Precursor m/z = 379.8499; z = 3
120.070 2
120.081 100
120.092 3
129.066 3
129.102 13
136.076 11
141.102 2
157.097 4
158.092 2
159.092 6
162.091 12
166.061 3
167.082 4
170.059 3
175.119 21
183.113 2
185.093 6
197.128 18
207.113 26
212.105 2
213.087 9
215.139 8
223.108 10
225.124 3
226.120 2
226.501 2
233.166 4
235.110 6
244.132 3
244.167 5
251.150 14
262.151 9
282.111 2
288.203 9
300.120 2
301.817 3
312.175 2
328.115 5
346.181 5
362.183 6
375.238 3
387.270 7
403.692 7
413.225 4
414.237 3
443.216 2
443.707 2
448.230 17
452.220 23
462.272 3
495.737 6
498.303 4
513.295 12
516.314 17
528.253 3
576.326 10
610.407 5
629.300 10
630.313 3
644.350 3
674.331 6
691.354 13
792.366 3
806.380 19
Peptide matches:
- FSPDDKWSR, very strong, 99%
Modifications: none
Elemental formula: C51H72N14O16
Calculated mass: 1136.5251 Da
Precursor error: +2.5 ppm
Explained intensity: 59%
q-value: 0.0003
Assignments:
  120.081 F immonium
  207.113 a2
  452.220 y7^2+
  175.119 y1
  806.380 y6
  448.230 y3
  691.354 y5
  576.326 y4
  262.151 y2
  213.087 internal-PD
  403.692 y6^2+
  185.093 internal-SP
  159.092 W immonium
  674.331 y5-17
  235.110 b2
  495.737 y8^2+
  346.181 y5^2+
  328.115 internal-PDD
  157.097 internal-SP-28
  167.082 internal-SP-18
  244.132 internal-DK
  301.817 y7^3+
  158.092 y1-17
  443.216 y7-18^2+
  443.707 y7-17^2+
  300.120 internal-SPD
  282.111 internal-SPD-18

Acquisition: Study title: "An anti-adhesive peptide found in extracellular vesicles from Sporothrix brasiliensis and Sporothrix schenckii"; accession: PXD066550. Sample: Sporothrix sp. The sample was digested using trypsin. The mass spectrometer used was Orbitrap Exploris 480, with HCD as the fragmentation method.